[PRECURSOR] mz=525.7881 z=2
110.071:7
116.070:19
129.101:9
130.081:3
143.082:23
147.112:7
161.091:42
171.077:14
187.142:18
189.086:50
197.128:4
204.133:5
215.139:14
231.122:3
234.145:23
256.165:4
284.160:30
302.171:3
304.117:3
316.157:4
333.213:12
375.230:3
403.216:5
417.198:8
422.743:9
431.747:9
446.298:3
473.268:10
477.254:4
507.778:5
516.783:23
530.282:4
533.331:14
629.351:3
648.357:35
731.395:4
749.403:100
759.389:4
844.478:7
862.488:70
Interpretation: STLTDSLVSK
Reliability: firm
Mods: none | Mass error: +1.1 ppm | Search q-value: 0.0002 | From protein: Tr-type G domain-containing protein (HPBE_LOCUS10213, A0A183FR02) | Position in protein: 33-42 | Organism: Heligmosomoides polygyrus | Order not shown by the fragments: S1-T2
Matched peaks:
110.071:7 none
116.070:19 none
129.101:9 y1-H2O
130.081:3 none
143.082:23 none
147.112:7 y1
161.091:42 a2
171.077:14 b2-H2O
187.142:18 internal-TL-CO
189.086:50 b2
197.128:4 internal-TL-H2O
204.133:5 none
215.139:14 internal-TL
231.122:3 none
234.145:23 y2
256.165:4 none
284.160:30 b3-H2O
302.171:3 b3
304.117:3 none
316.157:4 none
333.213:12 y3
375.230:3 none
403.216:5 b4
417.198:8 internal-LTDS
422.743:9 y8-H2O++
431.747:9 y8++
446.298:3 y4
473.268:10 y9-H2O++
477.254:4 none
507.778:5 none
516.783:23 prec-H2O++
530.282:4 none
533.331:14 y5
629.351:3 none
648.357:35 y6
731.395:4 y7-H2O
749.403:100 y7
759.389:4 none
844.478:7 y8-H2O
862.488:70 y8

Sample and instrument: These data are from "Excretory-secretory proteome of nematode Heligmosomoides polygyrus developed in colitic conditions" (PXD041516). Organism(s): Heligmosomoides polygyrus bakeri. The peptides come from proteins digested with trypsin. Acquisition was done on LTQ Orbitrap Elite.